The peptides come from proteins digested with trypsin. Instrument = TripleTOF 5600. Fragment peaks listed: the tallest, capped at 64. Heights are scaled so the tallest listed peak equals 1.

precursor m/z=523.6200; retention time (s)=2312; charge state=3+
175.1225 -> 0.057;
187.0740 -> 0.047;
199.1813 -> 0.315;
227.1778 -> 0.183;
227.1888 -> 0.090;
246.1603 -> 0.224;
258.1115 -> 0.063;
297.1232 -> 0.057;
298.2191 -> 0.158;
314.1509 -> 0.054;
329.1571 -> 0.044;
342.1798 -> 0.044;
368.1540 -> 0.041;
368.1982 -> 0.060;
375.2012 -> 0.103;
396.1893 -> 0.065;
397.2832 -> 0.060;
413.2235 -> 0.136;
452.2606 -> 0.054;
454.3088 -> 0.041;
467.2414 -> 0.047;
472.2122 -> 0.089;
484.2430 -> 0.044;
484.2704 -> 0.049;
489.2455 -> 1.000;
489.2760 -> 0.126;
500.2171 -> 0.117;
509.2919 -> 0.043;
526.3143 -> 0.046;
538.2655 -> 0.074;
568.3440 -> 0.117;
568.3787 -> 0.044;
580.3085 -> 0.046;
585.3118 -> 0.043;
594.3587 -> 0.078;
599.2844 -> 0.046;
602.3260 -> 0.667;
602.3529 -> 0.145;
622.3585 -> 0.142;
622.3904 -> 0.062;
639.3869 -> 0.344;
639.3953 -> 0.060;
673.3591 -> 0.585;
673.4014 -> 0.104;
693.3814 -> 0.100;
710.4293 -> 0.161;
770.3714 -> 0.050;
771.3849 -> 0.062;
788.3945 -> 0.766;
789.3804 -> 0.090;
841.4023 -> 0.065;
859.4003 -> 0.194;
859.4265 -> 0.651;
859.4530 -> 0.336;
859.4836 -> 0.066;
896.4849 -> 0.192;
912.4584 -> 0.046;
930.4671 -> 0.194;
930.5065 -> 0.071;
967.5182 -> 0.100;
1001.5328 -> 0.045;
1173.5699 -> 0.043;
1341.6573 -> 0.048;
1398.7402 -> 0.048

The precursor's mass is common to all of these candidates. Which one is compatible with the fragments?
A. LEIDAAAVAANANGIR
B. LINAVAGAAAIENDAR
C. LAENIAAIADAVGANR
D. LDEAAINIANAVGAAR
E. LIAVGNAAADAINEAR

LIAVGNAAADAINEAR, option E.

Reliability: 99%
Fragment assignments: 175.12 = y1; 187.07 = AD internal; 199.18 = a2; 227.18 = b2; 246.16 = y2; 258.11 = AAD internal; 298.22 = b3; 314.15 = GNAA internal; 342.18 = AVGN internal; 375.20 = y3; 397.28 = b4; 454.31 = b5; 472.21 = y4-NH3; 489.25 = y4; 568.34 = b6; 585.31 = y5-NH3; 602.33 = y5; 622.36 = b7-NH3; 639.39 = b7; 673.36 = y6; 693.38 = b8-NH3; 710.43 = b8; 770.37 = y7-H2O; 771.38 = y7-NH3; 788.39 = y7; 841.40 = y8-H2O; 859.43 = y8; 896.48 = b10; 912.46 = y9-H2O; 930.47 = y9; 967.52 = b11; 1001.53 = y10